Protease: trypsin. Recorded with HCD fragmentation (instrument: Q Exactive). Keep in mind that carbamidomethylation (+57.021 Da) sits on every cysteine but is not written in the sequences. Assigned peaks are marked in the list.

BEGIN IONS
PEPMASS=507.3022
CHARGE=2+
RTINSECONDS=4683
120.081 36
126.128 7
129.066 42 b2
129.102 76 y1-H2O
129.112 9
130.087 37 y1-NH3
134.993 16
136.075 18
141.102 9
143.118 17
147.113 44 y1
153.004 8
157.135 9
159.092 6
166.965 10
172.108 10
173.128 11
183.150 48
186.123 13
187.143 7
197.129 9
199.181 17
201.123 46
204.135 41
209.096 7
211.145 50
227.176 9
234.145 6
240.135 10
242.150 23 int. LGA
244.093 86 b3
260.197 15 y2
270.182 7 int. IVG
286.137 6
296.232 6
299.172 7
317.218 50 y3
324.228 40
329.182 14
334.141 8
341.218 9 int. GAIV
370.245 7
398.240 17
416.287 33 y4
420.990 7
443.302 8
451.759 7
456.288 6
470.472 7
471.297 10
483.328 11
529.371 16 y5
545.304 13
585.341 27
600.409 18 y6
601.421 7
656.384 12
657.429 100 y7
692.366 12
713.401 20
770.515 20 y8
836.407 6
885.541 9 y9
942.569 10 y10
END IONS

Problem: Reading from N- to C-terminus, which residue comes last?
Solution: K (lysine).

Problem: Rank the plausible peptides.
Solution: AGDLGAIVGLK, high, 99%